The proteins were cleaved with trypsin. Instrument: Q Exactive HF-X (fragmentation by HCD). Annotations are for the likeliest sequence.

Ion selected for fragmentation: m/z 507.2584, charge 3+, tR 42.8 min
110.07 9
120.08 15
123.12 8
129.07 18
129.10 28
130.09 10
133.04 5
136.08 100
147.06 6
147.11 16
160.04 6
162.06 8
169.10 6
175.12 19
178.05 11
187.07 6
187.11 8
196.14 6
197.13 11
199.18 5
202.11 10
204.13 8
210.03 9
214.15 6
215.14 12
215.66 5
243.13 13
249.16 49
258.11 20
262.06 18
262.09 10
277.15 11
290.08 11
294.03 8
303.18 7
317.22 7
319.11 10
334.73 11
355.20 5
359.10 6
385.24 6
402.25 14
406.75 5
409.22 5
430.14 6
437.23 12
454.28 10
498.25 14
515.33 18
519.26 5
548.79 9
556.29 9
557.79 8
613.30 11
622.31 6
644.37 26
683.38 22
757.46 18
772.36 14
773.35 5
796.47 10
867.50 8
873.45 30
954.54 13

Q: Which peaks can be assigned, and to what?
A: Imm-Y = 136.08 | a2 = 249.16 | y1-H2O = 129.10 | y6 = 683.38 | y1 = 147.11 | y9 = 954.54 | y11-H2O++ = 613.30 | b2 = 277.15 | y7 = 796.47 | int(C[Carbamidomethyl]SA) = 319.11 | y1-NH3 = 130.09 | y4 = 454.28 | Imm-H = 110.07 | y8 = 867.50 | y10++ = 557.79 | y3 = 317.22 | y11++ = 622.31 | Imm-C(cam) = 133.04

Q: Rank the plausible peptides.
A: YLEC[Carbamidomethyl]SALTQHGLK
Probability correct: 0.99
Not ruled out: none found
Likely co-fragmented peptide: AGELEIVQR [z=2] - b2 = 129.07 | y1 = 175.12 | b3 = 258.11 | y2 = 303.18 | y3 = 402.25 | y4 = 515.33 | y5 = 644.37 | y6 = 757.46